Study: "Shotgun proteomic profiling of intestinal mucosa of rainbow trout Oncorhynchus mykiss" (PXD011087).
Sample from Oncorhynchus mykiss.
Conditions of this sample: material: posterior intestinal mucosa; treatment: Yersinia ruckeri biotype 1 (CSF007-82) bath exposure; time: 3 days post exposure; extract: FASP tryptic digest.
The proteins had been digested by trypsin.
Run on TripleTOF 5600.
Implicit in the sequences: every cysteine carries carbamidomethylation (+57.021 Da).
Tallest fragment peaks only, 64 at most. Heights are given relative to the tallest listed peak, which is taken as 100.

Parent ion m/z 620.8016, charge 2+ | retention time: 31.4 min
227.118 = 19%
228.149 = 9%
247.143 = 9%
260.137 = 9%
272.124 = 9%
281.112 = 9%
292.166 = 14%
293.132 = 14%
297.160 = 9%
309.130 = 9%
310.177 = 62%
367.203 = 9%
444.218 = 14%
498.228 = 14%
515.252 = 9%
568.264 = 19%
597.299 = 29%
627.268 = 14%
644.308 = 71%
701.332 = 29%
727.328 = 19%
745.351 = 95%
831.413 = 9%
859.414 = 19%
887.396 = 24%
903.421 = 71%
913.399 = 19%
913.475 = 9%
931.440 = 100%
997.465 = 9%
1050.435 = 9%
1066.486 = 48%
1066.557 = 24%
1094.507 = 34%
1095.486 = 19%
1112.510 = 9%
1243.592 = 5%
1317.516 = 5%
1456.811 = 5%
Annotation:
m/z 310.177: y2 +YK
m/z 597.299: y4 +TW
m/z 997.465: y8
m/z 444.218: b4
m/z 515.252: b5 +A
m/z 644.308: b6 +E
m/z 745.351: b7 +T
m/z 931.440: b8 +W
m/z 1094.507: b9 +Y
m/z 292.166: y2-18
m/z 227.118: b2-17
m/z 498.228: b5-17
m/z 627.268: b6-17
m/z 727.328: b7-18
m/z 913.399: b8-18
m/z 272.124: internal AEA
Best candidate: SRAEAETWYK
Conf.: confident
Other possibilities: -
PTMs: none; Elemental formula: C55H81N15O18; Calculated mass: 1239.5884 Da; Mass error: +0.2 ppm; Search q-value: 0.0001; Order not fixed by the main ion series: S1-R2, A3-E4